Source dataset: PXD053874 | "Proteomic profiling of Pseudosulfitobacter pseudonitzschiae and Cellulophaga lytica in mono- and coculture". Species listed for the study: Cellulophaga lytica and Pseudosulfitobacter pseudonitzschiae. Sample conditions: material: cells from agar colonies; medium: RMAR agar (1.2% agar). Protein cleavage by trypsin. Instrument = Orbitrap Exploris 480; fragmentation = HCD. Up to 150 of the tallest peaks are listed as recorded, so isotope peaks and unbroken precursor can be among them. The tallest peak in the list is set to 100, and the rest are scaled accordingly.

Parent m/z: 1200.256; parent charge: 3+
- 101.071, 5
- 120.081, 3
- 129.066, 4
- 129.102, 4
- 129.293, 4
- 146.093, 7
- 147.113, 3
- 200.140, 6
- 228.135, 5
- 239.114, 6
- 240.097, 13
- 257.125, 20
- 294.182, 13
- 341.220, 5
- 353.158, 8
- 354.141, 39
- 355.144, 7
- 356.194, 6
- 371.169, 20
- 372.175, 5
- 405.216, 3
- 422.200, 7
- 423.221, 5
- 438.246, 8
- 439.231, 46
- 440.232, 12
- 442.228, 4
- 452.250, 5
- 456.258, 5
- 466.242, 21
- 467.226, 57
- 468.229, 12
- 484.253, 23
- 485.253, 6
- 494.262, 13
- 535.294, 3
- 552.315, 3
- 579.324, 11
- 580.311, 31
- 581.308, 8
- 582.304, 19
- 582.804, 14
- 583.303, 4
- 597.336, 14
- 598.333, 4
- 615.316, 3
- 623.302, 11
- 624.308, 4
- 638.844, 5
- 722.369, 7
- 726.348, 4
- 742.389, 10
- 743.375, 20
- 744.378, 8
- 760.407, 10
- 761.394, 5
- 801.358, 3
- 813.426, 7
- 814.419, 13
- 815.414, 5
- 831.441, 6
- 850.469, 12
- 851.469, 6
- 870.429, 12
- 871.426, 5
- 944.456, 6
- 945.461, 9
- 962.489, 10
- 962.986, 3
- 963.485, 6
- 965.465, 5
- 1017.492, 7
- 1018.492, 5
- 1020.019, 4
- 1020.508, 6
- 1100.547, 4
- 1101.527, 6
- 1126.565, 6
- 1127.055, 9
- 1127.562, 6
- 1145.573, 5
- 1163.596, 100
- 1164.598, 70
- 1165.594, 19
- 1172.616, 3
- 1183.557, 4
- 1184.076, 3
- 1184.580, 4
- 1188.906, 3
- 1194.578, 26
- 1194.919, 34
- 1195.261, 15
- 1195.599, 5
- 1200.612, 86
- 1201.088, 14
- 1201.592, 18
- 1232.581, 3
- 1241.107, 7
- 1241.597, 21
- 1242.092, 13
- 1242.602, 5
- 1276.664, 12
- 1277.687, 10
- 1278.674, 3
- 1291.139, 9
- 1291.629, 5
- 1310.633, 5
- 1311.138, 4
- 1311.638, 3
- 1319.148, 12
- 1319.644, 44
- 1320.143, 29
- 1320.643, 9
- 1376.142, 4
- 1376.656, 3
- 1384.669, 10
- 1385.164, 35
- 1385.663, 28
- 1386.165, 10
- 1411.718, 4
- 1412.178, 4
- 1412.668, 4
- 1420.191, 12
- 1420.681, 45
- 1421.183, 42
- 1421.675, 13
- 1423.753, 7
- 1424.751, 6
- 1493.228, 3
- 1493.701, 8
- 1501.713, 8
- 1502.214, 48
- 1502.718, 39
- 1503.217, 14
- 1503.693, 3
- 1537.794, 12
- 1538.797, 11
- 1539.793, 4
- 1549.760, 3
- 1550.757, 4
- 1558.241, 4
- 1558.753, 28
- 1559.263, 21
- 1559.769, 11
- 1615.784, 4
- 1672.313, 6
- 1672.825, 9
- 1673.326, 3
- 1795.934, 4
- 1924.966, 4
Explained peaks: 147.113 y1, 294.182 y2, 423.221 y3, 494.262 y4, 623.302 y5, 722.369 y6, 850.469 y7, 1163.596 y10, 582.304 y10++, 1276.664 y11, 638.844 y11++, 1423.753 y12, 1537.794 y13, 1020.019 y18++, 1126.565 y20++, 1184.076 y21++, 1241.107 y22++, 1319.148 y24++, 1384.669 y25++, 1420.191 y26++, 1501.713 y27++, 1558.241 y28++, 257.125 b2, 371.169 b3, 484.253 b4, 597.336 b5, 760.407 b6, 831.441 b7, 962.489 b8, 129.102 y1-H2O, 405.216 y3-H2O, 1145.573 y10-H2O, 1232.581 y22-NH3++, 1310.633 y24-NH3++, 1376.142 y25-NH3++, 1493.228 y27-NH3++, 1549.760 y28-NH3++, 239.114 b2-H2O, 240.097 b2-NH3, 353.158 b3-H2O, 354.141 b3-NH3, 466.242 b4-H2O, 467.226 b4-NH3, 579.324 b5-H2O, 580.311 b5-NH3, 742.389 b6-H2O, 743.375 b6-NH3, 813.426 b7-H2O, 814.419 b7-NH3, 944.456 b8-H2O, 945.461 b8-NH3, 1100.547 b10-H2O, 1101.527 b10-NH3, 101.071 a1, 456.258 a4, 1194.578 prec-NH3+++, 200.140 int(NI-CO), 228.135 int(NI), 341.220 int(NIL), 356.194 int(QNI), 442.228 int(PTDK), 120.081 imm F, 355.144 b3-NH3 isotope, 372.175 b3 isotope, 468.229 b4-NH3 isotope, 485.253 b4 isotope, 582.804 y10++ isotope, 583.303 y10++ 2nd isotope, 598.333 b5 isotope, 624.308 y5 isotope, 744.378 b6-NH3 isotope, 851.469 y7 isotope, 963.485 b8 isotope, 1164.598 y10 isotope, 1165.594 y10 2nd isotope, 1184.580 y21++ isotope, 1194.919 prec-NH3+++ isotope, 1195.261 prec-NH3+++ 2nd isotope, 1195.599 prec-NH3+++ 3rd isotope, 1311.138 y24-NH3++ isotope, 1311.638 y24-NH3++ 2nd isotope, 1424.751 y12 isotope, 1538.797 y13 isotope, 1539.793 y13 2nd isotope
What it could be:
1. QQNILYAMGVNDNVDEGSINFIPTDKVEAEFK | near certain
Formula: C158H244N40O54S
Calculated monoisotopic mass: 3597.7297 Da
Backbone bonds with an ion: 22 of 31
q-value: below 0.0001
Protein: Na(+)-translocating NADH-quinone reductase subunit C (nqrC, F0RB63)
Location: 46-77